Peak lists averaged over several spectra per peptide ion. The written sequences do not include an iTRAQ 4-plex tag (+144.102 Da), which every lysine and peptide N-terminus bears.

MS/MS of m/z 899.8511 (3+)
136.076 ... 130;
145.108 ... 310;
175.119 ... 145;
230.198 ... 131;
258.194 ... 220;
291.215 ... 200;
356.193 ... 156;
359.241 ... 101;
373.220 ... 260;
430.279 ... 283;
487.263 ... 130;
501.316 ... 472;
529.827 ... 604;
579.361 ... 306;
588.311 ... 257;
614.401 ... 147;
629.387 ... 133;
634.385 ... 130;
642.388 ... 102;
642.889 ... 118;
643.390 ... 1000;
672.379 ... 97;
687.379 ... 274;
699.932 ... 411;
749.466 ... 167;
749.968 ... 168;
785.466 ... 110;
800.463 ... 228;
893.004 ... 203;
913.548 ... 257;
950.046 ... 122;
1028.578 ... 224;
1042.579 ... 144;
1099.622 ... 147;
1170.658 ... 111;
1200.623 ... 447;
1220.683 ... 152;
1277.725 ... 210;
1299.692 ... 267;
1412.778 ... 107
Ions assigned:
  175.119 y1 +R
  373.220 y3 +PT
  487.263 y4 +N
  588.311 y5 +T
  687.379 y6 +V
  800.463 y7 +L
  913.548 y8 +L
  1028.578 y9 +D
  1200.623 y11 +GD
  1299.692 y12 +V
  1412.778 y13 +I
  1042.579 y18 2+
  1220.683 y22 2+
  258.194 b1 +L
  359.241 b2 +T
  430.279 b3 +A
  501.316 b4 +A
  614.401 b5 +I
  529.827 b8 2+ +GKD
  579.361 b9 2+ +V
  643.390 b10 2+ +Q
  699.932 b11 2+ +I
  749.466 b12 2+ +V
  893.004 b15 2+ +GDD
  356.193 y3-NH3
  634.385 b10-H2O 2+
  230.198 a1
  145.108 intact tag
  749.968 b12 2+ iso1
Peptide candidates: {"LTAAIGKDVQIVGDDLLVTNPTR": "99%"}
PTMs: only the fixed ones
Formula: C113[13C]6H205N31[15N]2O37
Share of listed intensity explained: 84%
Order not fixed by the main ion series: G6-D8, G13-D14, P21-T22

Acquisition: Species: Plasmodium falciparum. Fragmentation type: HCD.